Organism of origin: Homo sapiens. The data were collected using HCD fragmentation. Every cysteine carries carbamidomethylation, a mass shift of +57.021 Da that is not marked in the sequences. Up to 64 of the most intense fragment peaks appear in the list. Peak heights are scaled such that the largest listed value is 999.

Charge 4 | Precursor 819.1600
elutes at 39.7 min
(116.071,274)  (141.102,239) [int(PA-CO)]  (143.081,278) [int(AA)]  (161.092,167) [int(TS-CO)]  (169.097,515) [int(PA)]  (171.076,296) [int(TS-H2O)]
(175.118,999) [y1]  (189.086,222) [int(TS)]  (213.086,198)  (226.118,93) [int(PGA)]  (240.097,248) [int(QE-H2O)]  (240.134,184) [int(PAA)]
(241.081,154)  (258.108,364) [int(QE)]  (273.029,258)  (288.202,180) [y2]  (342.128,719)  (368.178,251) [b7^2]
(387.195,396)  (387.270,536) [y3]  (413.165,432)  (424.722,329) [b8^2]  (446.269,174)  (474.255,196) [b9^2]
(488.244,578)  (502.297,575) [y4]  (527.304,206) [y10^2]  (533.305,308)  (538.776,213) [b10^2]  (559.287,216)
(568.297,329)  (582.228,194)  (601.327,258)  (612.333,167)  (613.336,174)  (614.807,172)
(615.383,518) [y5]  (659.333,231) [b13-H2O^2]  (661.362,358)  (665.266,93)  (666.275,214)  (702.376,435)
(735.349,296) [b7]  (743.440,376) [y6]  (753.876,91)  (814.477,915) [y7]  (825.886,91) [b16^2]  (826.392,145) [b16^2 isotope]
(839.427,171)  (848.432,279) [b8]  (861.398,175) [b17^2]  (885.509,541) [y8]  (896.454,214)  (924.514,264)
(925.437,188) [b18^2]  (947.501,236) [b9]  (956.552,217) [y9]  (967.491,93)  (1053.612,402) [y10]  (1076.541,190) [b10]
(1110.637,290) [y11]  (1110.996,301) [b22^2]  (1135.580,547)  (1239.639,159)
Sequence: HRESPGALVETSAGEEAQGQEGPAAAQLDVLR, probability 90%
Elemental formula: C136H221N43O51
Explained intensity: 60%
Bonds covered: 18 of 31
Species: Homo sapiens